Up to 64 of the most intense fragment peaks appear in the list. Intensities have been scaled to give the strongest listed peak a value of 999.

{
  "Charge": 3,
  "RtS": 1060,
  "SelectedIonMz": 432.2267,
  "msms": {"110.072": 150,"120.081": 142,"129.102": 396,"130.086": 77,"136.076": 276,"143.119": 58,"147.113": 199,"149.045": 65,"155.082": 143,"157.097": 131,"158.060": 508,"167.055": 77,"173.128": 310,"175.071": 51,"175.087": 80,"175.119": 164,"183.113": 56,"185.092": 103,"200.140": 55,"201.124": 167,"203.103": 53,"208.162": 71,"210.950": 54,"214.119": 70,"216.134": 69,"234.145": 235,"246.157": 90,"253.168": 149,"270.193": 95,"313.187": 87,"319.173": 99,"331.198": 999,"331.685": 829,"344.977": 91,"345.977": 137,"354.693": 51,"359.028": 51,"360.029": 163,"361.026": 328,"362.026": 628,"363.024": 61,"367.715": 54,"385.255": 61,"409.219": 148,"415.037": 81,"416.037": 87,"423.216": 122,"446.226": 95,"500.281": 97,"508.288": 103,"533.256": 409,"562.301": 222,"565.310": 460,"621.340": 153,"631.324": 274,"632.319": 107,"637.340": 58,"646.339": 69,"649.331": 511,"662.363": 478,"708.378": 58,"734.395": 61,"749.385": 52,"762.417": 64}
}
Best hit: IRYESLSDPSK (very strong)
Modifications: none; Formula: C56H91N15O20; Share of listed intensity explained: 39%; Bond coverage: 8 of 10
Annotation: 129.102 y1-18; 130.086 y1-17; 136.076 Y immonium; 147.113 y1; 157.097 y3-18^2+; 216.134 y2-18; 234.145 y2; 253.168 b2-17; 270.193 b2; 313.187 y3-18; 331.198 y3; 446.226 y4; 533.256 y5; 562.301 b4; 621.340 a5; 631.324 b5-18; 646.339 y6; 649.331 b5; 762.417 b6

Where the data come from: The sample was digested using trypsin. MS2 spectra: HCD, acquired on Q Exactive.